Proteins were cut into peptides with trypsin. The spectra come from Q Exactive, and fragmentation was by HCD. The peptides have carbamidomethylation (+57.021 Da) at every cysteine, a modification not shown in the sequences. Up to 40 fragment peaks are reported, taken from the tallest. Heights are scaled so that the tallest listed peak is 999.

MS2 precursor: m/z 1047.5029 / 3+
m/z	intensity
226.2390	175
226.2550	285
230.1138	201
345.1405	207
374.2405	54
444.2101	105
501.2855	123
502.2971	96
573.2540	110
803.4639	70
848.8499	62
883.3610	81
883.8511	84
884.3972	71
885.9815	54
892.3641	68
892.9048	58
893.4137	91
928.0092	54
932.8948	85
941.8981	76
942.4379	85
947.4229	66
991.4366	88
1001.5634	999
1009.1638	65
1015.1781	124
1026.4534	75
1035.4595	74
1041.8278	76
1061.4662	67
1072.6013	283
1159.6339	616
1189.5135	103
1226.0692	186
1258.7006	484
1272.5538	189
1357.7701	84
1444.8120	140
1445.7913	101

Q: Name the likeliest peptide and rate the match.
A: TQDVEMKDNQT[Phospho]PTQSVVSAPTSTLQNLK
Confidence: near certain, 98%

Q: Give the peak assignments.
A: 374.2405: y3 +NLK, 502.2971: y4 +Q, 803.4639: y7 +STL, 1001.5634: y9 +PT, 501.2855: y9²⁺, 1072.6013: y10 +A, 1159.6339: y11 +S, 1258.7006: y12 +V, 1357.7701: y13 +V, 1444.8120: y14 +S, 885.9815: y17²⁺ +PTQ, 230.1138: b2 +TQ, 345.1405: b3 +D, 444.2101: b4 +V, 573.2540: b5 +E, 947.4229: b8 +MKD, 1061.4662: b9 +N, 1189.5135: b10 +Q, 848.8499: b14²⁺, 892.3641: b15²⁺ +S, 941.8981: b16²⁺ +V, 991.4366: b17²⁺ +V, 1272.5538: b11-H3PO4, 883.3610: b15-H2O²⁺, 883.8511: b15-NH3²⁺, 892.9048: b16-H3PO4²⁺, 932.8948: b16-H2O²⁺, 942.4379: b17-H3PO4²⁺, 1041.8278: parent-NH3³⁺, 893.4137: b16-H3PO4²⁺ isotope

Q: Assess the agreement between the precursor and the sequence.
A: The expected m/z is 1047.4988, making the error +4.0 ppm.

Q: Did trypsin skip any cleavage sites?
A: Cleavage was missed after K7, for a total of 1.